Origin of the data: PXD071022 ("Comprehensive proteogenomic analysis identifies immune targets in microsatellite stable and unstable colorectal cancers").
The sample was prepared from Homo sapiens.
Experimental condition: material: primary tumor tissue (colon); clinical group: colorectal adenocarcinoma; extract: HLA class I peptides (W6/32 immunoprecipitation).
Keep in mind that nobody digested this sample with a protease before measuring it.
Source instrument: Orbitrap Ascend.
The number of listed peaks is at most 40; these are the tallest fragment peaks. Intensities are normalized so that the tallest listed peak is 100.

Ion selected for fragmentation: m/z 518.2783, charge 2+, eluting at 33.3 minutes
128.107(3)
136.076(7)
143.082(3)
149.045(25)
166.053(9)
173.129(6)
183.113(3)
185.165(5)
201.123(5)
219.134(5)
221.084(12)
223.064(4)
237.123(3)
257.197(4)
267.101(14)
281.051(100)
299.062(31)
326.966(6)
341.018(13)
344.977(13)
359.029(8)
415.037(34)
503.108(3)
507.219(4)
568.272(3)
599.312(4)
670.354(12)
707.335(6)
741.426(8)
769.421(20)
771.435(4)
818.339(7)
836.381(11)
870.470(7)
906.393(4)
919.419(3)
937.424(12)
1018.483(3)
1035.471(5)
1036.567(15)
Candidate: YTIKSHSSL
Certainty: 0.90
Also possible: none
Modified residues: none; Mass error: +2.3 ppm; Cleavages seen: 2 of 8; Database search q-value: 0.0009; Protein: Death-associated protein kinase 3 (DAPK3, O43293); Taxon: Homo sapiens; Neutral mass: 1034.542 Da; Residues the ladder does not order: Y1-T2, I3-S7, S8-L9
Fragment ions: 219.134 -> y2+ | 771.435 -> y7+ | 201.123 -> y2-H2O+ | 237.123 -> a2+ | 136.076 -> Y immonium